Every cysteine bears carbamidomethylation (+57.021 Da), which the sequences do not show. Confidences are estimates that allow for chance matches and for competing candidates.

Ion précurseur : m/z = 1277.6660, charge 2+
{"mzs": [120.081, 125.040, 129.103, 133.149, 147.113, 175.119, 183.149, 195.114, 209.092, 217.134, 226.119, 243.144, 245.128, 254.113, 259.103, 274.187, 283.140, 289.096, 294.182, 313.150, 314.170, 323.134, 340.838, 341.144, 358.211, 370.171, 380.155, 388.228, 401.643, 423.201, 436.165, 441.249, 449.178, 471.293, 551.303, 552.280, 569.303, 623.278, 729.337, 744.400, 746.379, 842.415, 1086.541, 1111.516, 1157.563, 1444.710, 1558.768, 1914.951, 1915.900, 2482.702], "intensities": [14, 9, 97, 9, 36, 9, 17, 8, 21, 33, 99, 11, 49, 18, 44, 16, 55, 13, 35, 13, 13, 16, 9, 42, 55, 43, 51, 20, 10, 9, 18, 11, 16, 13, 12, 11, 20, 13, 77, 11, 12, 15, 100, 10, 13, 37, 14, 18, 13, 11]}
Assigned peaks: 147.113 [y1], 294.182 [y2], 441.249 [y3], 569.303 [y4], 729.337 [y5], 842.415 [y6], 1086.541 [y8], 1157.563 [y9], 1444.710 [y12], 254.113 [b3], 341.144 [b4], 129.103 [y1-18], 552.280 [y4-17], 323.134 [b4-18], 380.155 [b5-18], 623.278 [b7-17], 226.119 [a3], 313.150 [a4], 217.134 [int. PF-28], 243.144 [int. NK], 245.128 [int. PF], 259.103 [int. SGN], 289.096 [int. CQ], 358.211 [int. PFI], 423.201 [int. QFF], 436.165 [int. CQF], 471.293 [int. PFIL], 120.081 [immonium F]
Sequence: [-17.0265]-QAASGNKPFILSLSAPFICQFFK
ID confidence: 99%
Modifications: cyclisation to pyroglutamate on the N-terminus
Formula: C121H180N28O31S
Theoretical neutral mass: 2553.3090 Da
Mass error: +3.3 ppm
Protein: adenosine kinase (NCU00414, Q7RYP8)
Location: 288-310
Stretches of unproven order: Q1-A3, G5-L11, S12-S14, P16-F17

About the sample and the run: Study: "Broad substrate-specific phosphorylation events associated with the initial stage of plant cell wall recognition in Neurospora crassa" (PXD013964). The sample was prepared from Neurospora crassa. Experimental condition: strain: FGSC 2489; genotype: wild type; medium: Vogel's salts, pre-grown on 2% sucrose; treatment: glucomannodextrins; dose: 2 mM; time: 2 minute. Digestion was done with trypsin. The spectra were recorded on Q Exactive.